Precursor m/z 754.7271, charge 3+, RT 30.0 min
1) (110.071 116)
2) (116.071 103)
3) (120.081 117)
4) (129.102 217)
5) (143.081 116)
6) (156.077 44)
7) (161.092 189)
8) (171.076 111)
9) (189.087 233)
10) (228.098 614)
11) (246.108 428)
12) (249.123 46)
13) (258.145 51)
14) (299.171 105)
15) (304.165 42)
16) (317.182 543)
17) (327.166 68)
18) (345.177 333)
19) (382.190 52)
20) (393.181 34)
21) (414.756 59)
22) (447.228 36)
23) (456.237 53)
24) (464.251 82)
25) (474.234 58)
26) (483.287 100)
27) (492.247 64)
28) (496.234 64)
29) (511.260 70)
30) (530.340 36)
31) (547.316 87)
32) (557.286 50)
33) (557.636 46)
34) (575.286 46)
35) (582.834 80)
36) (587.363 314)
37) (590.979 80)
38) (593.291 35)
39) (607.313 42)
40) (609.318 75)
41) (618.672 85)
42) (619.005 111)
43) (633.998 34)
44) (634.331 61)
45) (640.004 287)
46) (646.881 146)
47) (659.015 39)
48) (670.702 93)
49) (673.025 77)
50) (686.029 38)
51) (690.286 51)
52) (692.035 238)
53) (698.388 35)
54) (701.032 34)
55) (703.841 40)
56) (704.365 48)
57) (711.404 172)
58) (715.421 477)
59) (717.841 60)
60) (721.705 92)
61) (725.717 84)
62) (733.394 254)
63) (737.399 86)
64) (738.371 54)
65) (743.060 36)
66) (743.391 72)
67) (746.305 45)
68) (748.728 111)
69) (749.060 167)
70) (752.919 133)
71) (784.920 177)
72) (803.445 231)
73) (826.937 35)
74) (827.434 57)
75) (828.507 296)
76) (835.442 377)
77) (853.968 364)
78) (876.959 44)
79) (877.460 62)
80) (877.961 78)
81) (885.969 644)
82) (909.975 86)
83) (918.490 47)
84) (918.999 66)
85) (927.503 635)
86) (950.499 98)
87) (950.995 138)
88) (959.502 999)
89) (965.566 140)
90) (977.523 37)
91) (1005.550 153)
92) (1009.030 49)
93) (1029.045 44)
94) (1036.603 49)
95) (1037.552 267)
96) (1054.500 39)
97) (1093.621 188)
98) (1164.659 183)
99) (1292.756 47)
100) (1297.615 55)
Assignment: STGVFTTM(+15.99)EKAGAHLQGGAKRV (very strong)
Mods: oxidation on M8
Calculated mass: 2261.1586 Da
Precursor mass error: +0.4 ppm
Matched intensity: 80%
Bonds covered: 17 of 21
Taxon: Homo sapiens
Neutral mass: 2261.159 Da
Order not shown by the fragments: G18-V22
Fragment assignments:
m/z 530.340: y5+
m/z 587.363: y6+
m/z 715.421: y7+
m/z 828.507: y8+
m/z 414.756: y8++
m/z 965.566: y9+
m/z 483.287: y9++
m/z 1036.603: y10+
m/z 1093.621: y11+
m/z 547.316: y11++
m/z 1164.659: y12+
m/z 582.834: y12++
m/z 1292.756: y13+
m/z 646.881: y13++
m/z 711.404: y14++
m/z 784.920: y15++
m/z 835.442: y16++
m/z 885.969: y17++
m/z 959.502: y18++
m/z 1009.030: y19++
m/z 673.025: y19+++
m/z 1037.552: y20++
m/z 692.035: y20+++
m/z 725.717: y21+++
m/z 189.087: b2+
m/z 246.108: b3+
m/z 345.177: b4+
m/z 492.247: b5+
m/z 593.291: b6+
m/z 1297.615: b13+
m/z 717.841: b14++
m/z 752.919: y15-CH4SO++
m/z 803.445: y16-CH4SO++
m/z 826.937: y16-NH3++
m/z 853.968: y17-CH4SO++
m/z 876.959: y17-H2O++
m/z 877.460: y17-NH3++
m/z 927.503: y18-CH4SO++
m/z 950.499: y18-H2O++
m/z 950.995: y18-NH3++
m/z 1005.550: y20-CH4SO++
m/z 171.076: b2-H2O+
m/z 228.098: b3-H2O+
m/z 327.166: b4-H2O+
m/z 474.234: b5-H2O+
m/z 575.286: b6-H2O+
m/z 161.092: a2+
m/z 317.182: a4+
m/z 464.251: a5+
m/z 733.394: prec-CH4SO+++
m/z 748.728: prec-H2O+++
m/z 249.123: FT internal
m/z 258.145: EK internal
m/z 299.171: LQG internal
m/z 304.165: GVF internal
m/z 110.071: immonium H
m/z 120.081: immonium F
m/z 749.060: prec-H2O+++ 13C
m/z 827.434: y16-NH3++ 13C
m/z 877.961: y17-NH3++ 13C

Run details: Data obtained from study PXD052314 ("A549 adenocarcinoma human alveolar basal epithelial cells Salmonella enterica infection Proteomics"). Organisms in this study: Escherichia coli and Homo sapiens. Recorded for this sample: strain: A549; material: cells. The analysis was done without digesting the sample with a protease. Mass spectrometer Orbitrap Exploris 480, fragmentation HCD.